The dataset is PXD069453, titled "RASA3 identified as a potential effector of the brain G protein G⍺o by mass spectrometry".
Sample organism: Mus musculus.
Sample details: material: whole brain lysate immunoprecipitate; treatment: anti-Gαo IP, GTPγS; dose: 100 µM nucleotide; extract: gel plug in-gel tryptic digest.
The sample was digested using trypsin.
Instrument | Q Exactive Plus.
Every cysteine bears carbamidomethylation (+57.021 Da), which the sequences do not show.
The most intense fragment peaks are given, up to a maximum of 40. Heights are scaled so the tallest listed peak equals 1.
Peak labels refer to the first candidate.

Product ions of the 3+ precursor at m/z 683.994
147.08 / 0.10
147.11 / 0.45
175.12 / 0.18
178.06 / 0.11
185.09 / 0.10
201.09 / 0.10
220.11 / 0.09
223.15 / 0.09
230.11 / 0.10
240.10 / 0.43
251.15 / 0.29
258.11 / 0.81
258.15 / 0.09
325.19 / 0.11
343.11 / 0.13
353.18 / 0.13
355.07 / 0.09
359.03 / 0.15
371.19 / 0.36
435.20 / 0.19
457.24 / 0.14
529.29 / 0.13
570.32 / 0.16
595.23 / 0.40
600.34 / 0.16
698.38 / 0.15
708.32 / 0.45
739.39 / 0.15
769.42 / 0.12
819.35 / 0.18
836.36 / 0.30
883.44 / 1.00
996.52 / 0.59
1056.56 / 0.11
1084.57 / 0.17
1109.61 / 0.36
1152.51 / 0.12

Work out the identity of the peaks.
| m/z | ion |
|---|---|
| 147.11 | y(1) |
| 435.20 | y(3) |
| 595.23 | y(4) |
| 708.32 | y(5) |
| 1152.51 | y(9) |
| 457.24 | b(4) |
| 570.32 | b(5) |
| 698.38 | b(6) |
| 769.42 | b(7) |
| 258.15 | y(2)-NH3 |
| 819.35 | y(6)-NH3 |

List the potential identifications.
{"NKDVLQAETSQQLCCQK": 0.99}

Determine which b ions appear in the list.
b4, b5, b6 and b7.

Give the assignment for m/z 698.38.
The ion b(6) accounts for m/z 698.38: the first 6 residues (NKDVLQ), charge 1+.

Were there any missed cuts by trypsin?
Yes, 1: after K2.